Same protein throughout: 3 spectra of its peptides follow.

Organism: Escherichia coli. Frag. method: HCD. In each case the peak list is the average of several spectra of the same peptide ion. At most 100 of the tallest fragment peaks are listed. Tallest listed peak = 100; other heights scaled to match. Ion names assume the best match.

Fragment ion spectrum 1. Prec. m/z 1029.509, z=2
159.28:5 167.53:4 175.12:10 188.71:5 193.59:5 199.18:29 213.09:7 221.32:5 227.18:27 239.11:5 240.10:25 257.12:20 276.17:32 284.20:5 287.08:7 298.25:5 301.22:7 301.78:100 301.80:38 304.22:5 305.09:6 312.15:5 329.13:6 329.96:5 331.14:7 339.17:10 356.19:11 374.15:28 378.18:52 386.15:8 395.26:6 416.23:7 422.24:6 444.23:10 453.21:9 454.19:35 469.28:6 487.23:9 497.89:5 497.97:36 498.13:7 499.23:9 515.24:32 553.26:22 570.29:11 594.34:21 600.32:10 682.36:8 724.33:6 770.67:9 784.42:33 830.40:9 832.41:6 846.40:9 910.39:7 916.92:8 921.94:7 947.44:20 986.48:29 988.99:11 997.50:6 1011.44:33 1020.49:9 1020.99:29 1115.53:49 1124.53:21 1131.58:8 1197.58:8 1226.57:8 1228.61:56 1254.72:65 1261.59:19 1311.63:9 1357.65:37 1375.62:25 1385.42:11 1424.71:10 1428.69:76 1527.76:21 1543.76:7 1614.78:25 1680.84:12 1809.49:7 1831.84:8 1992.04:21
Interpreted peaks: 378.18 y3, 515.24 y4, 784.42 y6, 986.48 y8, 1115.53 y9, 1228.61 y10, 1357.65 y11, 1428.69 y12, 1527.76 y13, 1614.78 y14, 1831.84 y16, 227.18 b2, 284.20 b3, 444.23 b4, 830.40 b8, 1543.76 b14, 1680.84 b15, 832.41 b15-NH3++, 947.44 b17-H2O++, 199.18 a2, 416.23 a4, 1020.49 precursor-H2O++, 1020.99 precursor-NH3++, 287.08 internal GC[Carbamidomethyl]S-H2O, 305.09 internal GC[Carbamidomethyl]S, 331.14 internal LGC[Carbamidomethyl]
Best candidate: LLGC[Carbamidomethyl]SVAEIESDRLHC[Carbamidomethyl]AK
Chance of being right: 0.99

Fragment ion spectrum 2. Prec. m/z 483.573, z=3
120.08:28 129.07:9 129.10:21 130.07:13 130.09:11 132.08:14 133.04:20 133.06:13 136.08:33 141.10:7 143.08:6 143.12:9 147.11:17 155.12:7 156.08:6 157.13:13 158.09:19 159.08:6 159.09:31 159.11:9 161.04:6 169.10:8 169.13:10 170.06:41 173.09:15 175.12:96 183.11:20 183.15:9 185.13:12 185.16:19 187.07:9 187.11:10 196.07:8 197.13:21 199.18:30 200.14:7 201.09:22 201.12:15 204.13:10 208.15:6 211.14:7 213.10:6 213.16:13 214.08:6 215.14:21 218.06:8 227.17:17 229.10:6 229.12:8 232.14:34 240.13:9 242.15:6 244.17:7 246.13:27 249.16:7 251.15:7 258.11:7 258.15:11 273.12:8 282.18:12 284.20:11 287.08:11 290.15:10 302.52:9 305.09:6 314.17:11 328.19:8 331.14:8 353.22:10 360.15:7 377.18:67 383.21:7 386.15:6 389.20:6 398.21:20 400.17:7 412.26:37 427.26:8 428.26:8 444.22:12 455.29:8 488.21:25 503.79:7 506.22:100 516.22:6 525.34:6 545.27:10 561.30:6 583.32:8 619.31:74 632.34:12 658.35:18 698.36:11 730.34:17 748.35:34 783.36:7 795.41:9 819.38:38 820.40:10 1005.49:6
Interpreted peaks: 175.12 y1, 290.15 y2, 377.18 y3, 506.22 y4, 619.31 y5, 748.35 y6, 819.38 y7, 1005.49 y9, 227.17 b2, 284.20 b3, 444.22 b4, 158.09 y1-NH3, 273.12 y2-NH3, 360.15 y3-NH3, 488.21 y4-H2O, 730.34 y6-H2O, 199.18 a2, 240.13 internal SVA-H2O, 258.15 internal SVA, 287.08 internal GC[Carbamidomethyl]S-H2O, 305.09 internal GC[Carbamidomethyl]S, 314.17 internal AEI, 331.14 internal LGC[Carbamidomethyl], 133.04 imm. C(cam), 820.40 y7 M+1
Best candidate: LLGC[Carbamidomethyl]SVAEIESDR
Chance of being right: 0.99

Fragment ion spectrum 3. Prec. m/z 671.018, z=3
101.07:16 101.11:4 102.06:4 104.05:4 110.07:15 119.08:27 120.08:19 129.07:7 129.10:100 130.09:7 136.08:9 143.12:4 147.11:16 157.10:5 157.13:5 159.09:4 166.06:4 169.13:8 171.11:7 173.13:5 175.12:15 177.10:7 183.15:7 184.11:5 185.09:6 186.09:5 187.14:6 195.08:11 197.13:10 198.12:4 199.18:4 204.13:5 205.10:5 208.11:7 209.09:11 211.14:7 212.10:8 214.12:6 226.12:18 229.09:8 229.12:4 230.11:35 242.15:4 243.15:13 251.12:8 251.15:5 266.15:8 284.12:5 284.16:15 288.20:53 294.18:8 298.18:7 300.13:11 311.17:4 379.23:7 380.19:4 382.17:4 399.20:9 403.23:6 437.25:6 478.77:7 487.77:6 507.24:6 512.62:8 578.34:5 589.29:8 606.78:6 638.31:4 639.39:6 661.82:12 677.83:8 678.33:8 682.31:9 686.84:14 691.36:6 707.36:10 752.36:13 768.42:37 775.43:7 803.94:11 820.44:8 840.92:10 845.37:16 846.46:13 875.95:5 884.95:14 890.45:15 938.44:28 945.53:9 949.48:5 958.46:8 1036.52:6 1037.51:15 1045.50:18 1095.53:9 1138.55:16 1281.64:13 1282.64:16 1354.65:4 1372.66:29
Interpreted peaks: 175.12 y1, 288.20 y2, 403.23 y3, 589.29 y5, 752.36 y6, 938.44 y7, 1037.51 y8, 1138.55 y9, 638.31 y10++, 1372.66 y11, 686.84 y11++, 884.95 y15++, 243.15 b2, 437.25 b8++, 487.77 b9++, 251.12 y4-NH3++, 1354.65 y11-H2O, 677.83 y11-H2O++, 875.95 y15-H2O++, 226.12 b2-NH3, 478.77 b9-H2O++, 101.11 a1, 266.15 internal PVS-H2O, 284.16 internal PVS, 298.18 internal SIP, 311.17 internal NPV, 110.07 imm. H, 136.08 imm. Y, 159.09 imm. W, 678.33 y11-H2O++ M+1
Best candidate: KNPVSIPHTVWYADDIR
Chance of being right: 0.99

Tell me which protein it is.
Bifunctional NAD(P)H-hydrate repair enzyme Nnr (nnr, P31806).

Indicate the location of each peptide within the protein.
KNPVSIPHTVWYADDIR (8-24), LLGCSVAEIESDR (382-394), LLGCSVAEIESDRLHCAK (382-399).

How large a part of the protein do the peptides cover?
A total of 35 of 515 residues (7%).